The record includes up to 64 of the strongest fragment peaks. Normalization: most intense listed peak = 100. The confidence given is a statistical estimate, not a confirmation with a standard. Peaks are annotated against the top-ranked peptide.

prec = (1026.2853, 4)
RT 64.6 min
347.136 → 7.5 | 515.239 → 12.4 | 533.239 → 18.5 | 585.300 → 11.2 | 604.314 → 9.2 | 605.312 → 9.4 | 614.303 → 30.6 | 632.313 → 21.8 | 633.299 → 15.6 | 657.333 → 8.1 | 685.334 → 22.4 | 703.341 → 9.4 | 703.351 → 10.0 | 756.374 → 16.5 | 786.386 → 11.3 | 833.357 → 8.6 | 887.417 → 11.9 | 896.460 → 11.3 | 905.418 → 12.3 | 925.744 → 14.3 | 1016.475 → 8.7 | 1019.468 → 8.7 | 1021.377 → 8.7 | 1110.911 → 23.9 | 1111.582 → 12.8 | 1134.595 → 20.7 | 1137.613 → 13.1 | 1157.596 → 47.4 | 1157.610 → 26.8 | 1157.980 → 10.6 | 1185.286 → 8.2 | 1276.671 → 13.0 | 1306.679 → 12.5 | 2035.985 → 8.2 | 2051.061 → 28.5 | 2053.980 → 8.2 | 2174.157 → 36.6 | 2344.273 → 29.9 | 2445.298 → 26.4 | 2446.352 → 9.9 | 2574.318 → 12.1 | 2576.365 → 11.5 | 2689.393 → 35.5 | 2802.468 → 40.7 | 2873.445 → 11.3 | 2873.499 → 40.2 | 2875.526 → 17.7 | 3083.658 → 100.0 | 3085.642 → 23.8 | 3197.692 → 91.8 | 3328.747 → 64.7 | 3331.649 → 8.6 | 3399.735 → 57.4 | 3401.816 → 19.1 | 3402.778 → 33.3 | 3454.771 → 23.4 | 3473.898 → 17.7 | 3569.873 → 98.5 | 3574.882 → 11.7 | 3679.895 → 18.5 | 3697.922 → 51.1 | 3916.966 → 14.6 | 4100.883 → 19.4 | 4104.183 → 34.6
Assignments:
  2174.157 y18
  2344.273 y20
  2445.298 y21
  2574.318 y22
  2689.393 y23
  2802.468 y24
  2873.499 y25
  3083.658 y27
  3197.692 y28
  3328.747 y29
  3399.735 y30
  1157.596 y31+++
  3569.873 y32
  3697.922 y33
  533.239 b5
  632.313 b6
  703.341 b7
  905.418 b9
  1019.468 b10
  3679.895 y33-H2O
  614.303 b6-H2O
  685.334 b7-H2O
  756.374 b8-H2O
  887.417 b9-H2O
  604.314 a6
  347.136 int(SMQ)
Likeliest peptide: SVSMQVAAMNPIALDETAVSQETIDKELEIERELLTK - 0.90
Mods: none
Bond coverage: 14 of 36
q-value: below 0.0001
Taxon: Chryseobacterium nematophagum
Measured neutral mass: 4101.112 Da
Stretches of unproven order: S1-M4, P11-I12, A18-V19, S20-K37

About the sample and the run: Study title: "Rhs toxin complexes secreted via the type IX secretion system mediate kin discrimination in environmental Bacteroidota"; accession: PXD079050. The sample was taken from Chryseobacterium nematophagum. Recorded for this sample: material: culture supernatant (secreted proteins); genotype: wild type; time: overnight culture; extract: TCA precipitation. The peptides result from digestion with trypsin. The peptides were measured on timsTOF HT.